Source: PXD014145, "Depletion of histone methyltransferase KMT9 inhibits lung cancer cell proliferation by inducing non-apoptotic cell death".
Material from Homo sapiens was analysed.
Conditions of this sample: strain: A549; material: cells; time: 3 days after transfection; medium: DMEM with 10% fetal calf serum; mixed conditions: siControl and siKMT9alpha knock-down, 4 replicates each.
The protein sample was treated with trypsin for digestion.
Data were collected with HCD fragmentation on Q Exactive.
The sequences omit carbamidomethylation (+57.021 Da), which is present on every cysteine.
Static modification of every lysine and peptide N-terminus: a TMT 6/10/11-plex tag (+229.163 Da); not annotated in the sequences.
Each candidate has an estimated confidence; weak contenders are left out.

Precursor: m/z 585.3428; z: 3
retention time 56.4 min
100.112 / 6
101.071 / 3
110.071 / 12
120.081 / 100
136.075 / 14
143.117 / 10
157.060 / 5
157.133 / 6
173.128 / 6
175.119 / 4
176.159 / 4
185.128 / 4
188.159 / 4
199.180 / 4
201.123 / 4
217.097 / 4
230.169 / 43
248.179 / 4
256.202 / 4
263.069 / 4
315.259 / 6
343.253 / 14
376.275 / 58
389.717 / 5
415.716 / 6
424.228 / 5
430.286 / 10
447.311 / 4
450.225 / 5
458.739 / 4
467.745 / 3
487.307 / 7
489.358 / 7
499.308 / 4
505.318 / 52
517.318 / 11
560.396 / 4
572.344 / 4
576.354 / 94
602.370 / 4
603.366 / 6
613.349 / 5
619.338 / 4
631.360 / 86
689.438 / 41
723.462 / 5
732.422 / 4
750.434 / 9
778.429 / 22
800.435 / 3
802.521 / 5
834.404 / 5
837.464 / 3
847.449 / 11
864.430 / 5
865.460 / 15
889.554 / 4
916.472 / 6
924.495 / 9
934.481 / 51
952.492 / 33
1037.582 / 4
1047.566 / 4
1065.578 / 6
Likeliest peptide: ISSNFSSIIAEK [99%]
Formula: C73[13C]8H134N16[15N]2O24; Theoretical neutral mass: 1753.0027 Da; Intensity explained: 81%; Bonds covered: 11 of 11; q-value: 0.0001; Precursor neutral mass: 1753.007 Da; Order not shown by the fragments: none
Peak identities:
376.275,y1+ +K
505.318,y2+ +E
576.354,y3+ +A
689.438,y4+ +I
802.521,y5+ +I
889.554,y6+ +S
343.253,b1+ +I
430.286,b2+ +S
517.318,b3+ +S
631.360,b4+ +N
778.429,b5+ +F
865.460,b6+ +S
952.492,b7+ +S
1065.578,b8+ +I
487.307,y2-H2O+
499.308,b3-H2O+
613.349,b4-H2O+
847.449,b6-H2O+
934.481,b7-H2O+
1047.566,b8-H2O+
315.259,a1+
603.366,a4+
750.434,a5+
837.464,a6+
924.495,a7+
1037.582,a8+
157.133,internal IA-CO
173.128,internal SI-CO
185.128,internal IA
201.123,internal SI
120.081,imm(F)
230.169,intact tag